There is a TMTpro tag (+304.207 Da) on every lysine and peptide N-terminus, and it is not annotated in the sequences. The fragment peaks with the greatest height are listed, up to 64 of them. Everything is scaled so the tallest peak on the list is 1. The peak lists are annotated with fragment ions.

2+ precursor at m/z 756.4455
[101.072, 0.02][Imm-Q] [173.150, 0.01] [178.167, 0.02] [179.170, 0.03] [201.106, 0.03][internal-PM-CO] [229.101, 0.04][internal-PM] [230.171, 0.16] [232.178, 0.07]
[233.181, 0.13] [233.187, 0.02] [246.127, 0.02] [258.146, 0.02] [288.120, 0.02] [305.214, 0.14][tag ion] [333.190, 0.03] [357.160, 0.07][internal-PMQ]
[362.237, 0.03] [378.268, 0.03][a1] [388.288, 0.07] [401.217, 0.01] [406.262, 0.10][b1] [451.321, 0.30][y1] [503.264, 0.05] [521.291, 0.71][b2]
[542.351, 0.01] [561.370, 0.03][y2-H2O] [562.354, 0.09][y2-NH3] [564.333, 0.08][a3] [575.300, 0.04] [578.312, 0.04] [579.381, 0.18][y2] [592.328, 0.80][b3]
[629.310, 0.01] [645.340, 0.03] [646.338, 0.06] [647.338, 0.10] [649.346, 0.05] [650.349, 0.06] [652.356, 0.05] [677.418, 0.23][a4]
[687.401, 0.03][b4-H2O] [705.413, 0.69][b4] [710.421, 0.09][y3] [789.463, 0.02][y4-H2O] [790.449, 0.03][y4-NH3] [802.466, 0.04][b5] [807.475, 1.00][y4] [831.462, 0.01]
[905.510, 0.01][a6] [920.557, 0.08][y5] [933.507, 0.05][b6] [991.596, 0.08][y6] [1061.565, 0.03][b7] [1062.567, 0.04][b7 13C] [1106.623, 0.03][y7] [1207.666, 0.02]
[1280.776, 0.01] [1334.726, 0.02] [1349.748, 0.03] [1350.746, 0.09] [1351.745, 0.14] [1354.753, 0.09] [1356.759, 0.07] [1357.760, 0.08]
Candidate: TDALPMQK
Match confidence: 0.99
Chemical formula: C54[13C]14H116N12[15N]4O19S
Monoisotopic mass: 1510.8674 Da
Mass error: +6.0 ppm
Protein: Metalloendopeptidase OMA1, mitochondrial (Oma1, Q9D8H7)
Observed mass: 1510.876 Da

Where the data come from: Organism: Mus musculus. Sample details: material: heart tissue; fraction: 40. Protein digestion was performed with trypsin. Fragmentation by HCD; spectra measured on Q Exactive HF.